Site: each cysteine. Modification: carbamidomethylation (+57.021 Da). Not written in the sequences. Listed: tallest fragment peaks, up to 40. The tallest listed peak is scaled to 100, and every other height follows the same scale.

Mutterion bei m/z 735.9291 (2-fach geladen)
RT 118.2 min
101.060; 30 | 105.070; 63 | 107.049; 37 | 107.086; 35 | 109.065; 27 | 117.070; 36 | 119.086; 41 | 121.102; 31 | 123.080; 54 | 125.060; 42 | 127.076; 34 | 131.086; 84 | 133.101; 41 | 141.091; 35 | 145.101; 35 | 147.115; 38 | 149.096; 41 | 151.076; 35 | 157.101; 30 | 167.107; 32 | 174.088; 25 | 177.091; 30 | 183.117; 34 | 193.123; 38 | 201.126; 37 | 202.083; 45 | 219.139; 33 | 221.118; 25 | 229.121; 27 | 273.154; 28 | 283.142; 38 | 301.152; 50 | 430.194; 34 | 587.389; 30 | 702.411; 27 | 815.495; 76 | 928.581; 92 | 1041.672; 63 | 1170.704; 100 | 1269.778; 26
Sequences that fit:
1. NSVEILLDVVNKK (99%)
Chemical formula: C65H115N17O21
Calculated monoisotopic mass: 1469.8453 Da
Mass error: -1.2 ppm
Explained intensity: 42%
Backbone bonds with an ion: 8 of 12
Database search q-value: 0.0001
Source protein: Mitochondrial 15S rRNA processing factor CCM1 (CCM1, P48237)
Stretches of unproven order: N1-S2, V9-K12
Fragment ions:
101.060; 30 (?) | 105.070; 63 (?) | 107.049; 37 (?) | 107.086; 35 (?) | 109.065; 27 (?) | 117.070; 36 (?) | 119.086; 41 (?) | 121.102; 31 (?) | 123.080; 54 (?) | 125.060; 42 (?) | 127.076; 34 (?) | 131.086; 84 (?) | 133.101; 41 (?) | 141.091; 35 (?) | 145.101; 35 (?) | 147.115; 38 (y1) | 149.096; 41 (?) | 151.076; 35 (?) | 157.101; 30 (?) | 167.107; 32 (?) | 174.088; 25 (a2) | 177.091; 30 (?) | 183.117; 34 (?) | 193.123; 38 (?) | 201.126; 37 (?) | 202.083; 45 (b2) | 219.139; 33 (?) | 221.118; 25 (?) | 229.121; 27 (internal VE) | 273.154; 28 (a3) | 283.142; 38 (b3-H2O) | 301.152; 50 (b3) | 430.194; 34 (b4) | 587.389; 30 (y5) | 702.411; 27 (y6) | 815.495; 76 (y7) | 928.581; 92 (y8) | 1041.672; 63 (y9) | 1170.704; 100 (y10) | 1269.778; 26 (y11)

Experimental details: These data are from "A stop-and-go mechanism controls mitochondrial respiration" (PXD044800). The origin of the sample is Saccharomyces cerevisiae. Sample conditions: material: mitochondria. The digesting enzyme was trypsin. The mass spectrometer used for acquisition was Orbitrap Exploris 480.